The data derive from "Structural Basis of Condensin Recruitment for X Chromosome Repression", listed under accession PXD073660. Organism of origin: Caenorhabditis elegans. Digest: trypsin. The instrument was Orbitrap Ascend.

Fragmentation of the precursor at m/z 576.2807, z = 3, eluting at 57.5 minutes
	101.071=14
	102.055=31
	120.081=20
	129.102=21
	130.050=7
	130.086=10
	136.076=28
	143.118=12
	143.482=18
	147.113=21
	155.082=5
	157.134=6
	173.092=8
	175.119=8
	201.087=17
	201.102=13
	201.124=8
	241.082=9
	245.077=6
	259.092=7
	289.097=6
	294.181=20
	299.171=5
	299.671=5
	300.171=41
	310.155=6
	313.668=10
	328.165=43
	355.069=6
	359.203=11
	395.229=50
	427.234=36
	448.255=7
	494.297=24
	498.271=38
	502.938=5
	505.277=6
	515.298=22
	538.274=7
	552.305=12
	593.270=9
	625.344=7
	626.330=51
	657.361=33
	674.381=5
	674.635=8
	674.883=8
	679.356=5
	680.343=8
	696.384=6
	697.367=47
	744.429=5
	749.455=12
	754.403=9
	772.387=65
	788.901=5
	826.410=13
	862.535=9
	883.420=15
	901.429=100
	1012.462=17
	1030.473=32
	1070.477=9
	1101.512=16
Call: (ac)-WVVAQAEEDYVTFK
Estimated confidence: 0.90
Theoretical neutral mass: 1725.8250 Da
Precursor error: -2.7 ppm
Cleavages seen: 12 of 13
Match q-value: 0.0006
Source protein: Condensin complex subunit 1 (dpy-28, Q9U2M1)
Residues: 639-652
Taxon: Caenorhabditis elegans
Residues the ladder does not order: W1-V2
Fragment assignments:
	101.071=14 "immonium Q"
	102.055=31 "immonium E"
	120.081=20 "immonium F"
	129.102=21 "y1-H2O"
	130.050=7 "n/a"
	130.086=10 "y1-NH3"
	136.076=28 "immonium Y"
	143.118=12 "n/a"
	143.482=18 "n/a"
	147.113=21 "y1"
	155.082=5 "n/a"
	157.134=6 "n/a"
	173.092=8 "internal-AE-CO"
	175.119=8 "n/a"
	201.087=17 "internal-AE"
	201.102=13 "a1"
	201.124=8 "internal-VT"
	241.082=9 "internal-EE-H2O"
	245.077=6 "internal-ED"
	259.092=7 "internal-EE"
	289.097=6 "n/a"
	294.181=20 "y2"
	299.171=5 "internal-VAQ"
	299.671=5 "n/a"
	300.171=41 "a2"
	310.155=6 "b2-H2O"
	313.668=10 "n/a"
	328.165=43 "b2"
	355.069=6 "n/a"
	359.203=11 "n/a"
	395.229=50 "y3"
	427.234=36 "b3"
	448.255=7 "n/a"
	494.297=24 "y4"
	498.271=38 "b4"
	502.938=5 "n/a"
	505.277=6 "n/a"
	515.298=22 "n/a"
	538.274=7 "n/a"
	552.305=12 "n/a"
	593.270=9 "n/a"
	625.344=7 "n/a"
	626.330=51 "b5"
	657.361=33 "y5"
	674.381=5 "n/a"
	674.635=8 "n/a"
	674.883=8 "n/a"
	679.356=5 "b6-H2O"
	680.343=8 "b6-NH3"
	696.384=6 "n/a"
	697.367=47 "b6"
	744.429=5 "n/a"
	749.455=12 "n/a"
	754.403=9 "n/a"
	772.387=65 "y6"
	788.901=5 "n/a"
	826.410=13 "b7"
	862.535=9 "n/a"
	883.420=15 "y7-H2O"
	901.429=100 "y7"
	1012.462=17 "y8-H2O"
	1030.473=32 "y8"
	1070.477=9 "b9"
	1101.512=16 "y9"